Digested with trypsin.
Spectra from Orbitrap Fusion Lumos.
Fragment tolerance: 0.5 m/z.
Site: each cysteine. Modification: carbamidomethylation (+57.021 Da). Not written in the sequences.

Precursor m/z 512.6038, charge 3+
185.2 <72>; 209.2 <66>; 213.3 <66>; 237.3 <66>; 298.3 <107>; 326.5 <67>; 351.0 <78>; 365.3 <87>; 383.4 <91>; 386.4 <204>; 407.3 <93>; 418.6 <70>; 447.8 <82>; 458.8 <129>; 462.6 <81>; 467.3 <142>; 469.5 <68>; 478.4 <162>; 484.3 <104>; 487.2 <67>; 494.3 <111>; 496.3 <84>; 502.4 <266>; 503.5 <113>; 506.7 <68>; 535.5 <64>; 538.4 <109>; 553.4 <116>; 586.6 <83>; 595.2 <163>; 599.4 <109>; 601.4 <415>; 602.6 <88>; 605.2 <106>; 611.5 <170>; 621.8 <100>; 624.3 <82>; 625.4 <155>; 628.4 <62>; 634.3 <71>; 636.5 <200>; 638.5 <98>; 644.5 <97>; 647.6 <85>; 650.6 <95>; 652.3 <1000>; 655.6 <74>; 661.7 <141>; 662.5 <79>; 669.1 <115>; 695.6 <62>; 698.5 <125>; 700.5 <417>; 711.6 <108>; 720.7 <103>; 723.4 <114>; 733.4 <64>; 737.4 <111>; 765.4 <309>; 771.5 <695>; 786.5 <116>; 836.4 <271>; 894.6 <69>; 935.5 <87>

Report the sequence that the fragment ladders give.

Charge 3+ and m/z 512.6038 put the neutral mass of the precursor at 1534.790 Da.

From a start of water plus a proton (19.018), the y ions read from the C-terminal end:
y ion 365.3: +346.3 = a gap consistent with C(+57.02) + W
y ion 502.4: +137.1 = H
y ion 601.4: +99.0 = V
y ion 700.5: +99.1 = V
y ion 771.5: +71.0 = A
Subtracting the last y ion from MH+: 764.3 = residues not identified by this step

b fragments, read from the N-terminus, starting with one proton (1.007):
b2 237.3: +236.3 = a gap consistent with H + V
b4 467.3: +230.0 = a gap consistent with D + D, or E + T, or M + V
b5 538.4: +71.1 = A
b6 595.2: +56.8 = G
b7 652.3: +57.1 = G
b8 765.4: +113.1 = L/I
b9 836.4: +71.0 = A
b10 935.5: +99.1 = V

These singly charged ions give only part of the sequence: [236.3][230.0]AGGLAVVH[346.3]. I and L are not distinguished.

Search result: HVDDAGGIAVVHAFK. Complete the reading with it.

The gap of 236.3 is HV, calculated 236.127.
The gap of 230.0 is DD, calculated 230.054.
The gap of 346.3 is AFK, calculated 346.200.
Calculated mass 1534.789 Da; observed 1534.790 Da.

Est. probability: 99%
Peak identities: b_7 at 652.3 | y_7 at 771.5 | y_6 at 700.5 | y_5 at 601.4 | b_8 at 765.4 | b_9 at 836.4 | y_4 at 502.4 | y_7(2+) at 386.4 | b_6 at 595.2 | b_4 at 467.3 | y_4 13C at 503.5 | b_5 at 538.4 | b_6(2+) at 298.3 | y_4-H2O at 484.3 | b_13(2+) at 621.8 | y_13(2+) at 650.6 | b_8(2+) at 383.4 | y_5 13C at 602.6 | b_10 at 935.5 | y_3 at 365.3 | b_12(2+) at 586.6 | y_6(2+) at 351.0 | b_7-H2O at 634.3 | p-H2O(3+) at 506.7 | b_2 at 237.3 | a_2 at 209.2 | y_11(2+) at 535.5 | b_14(2+) at 695.6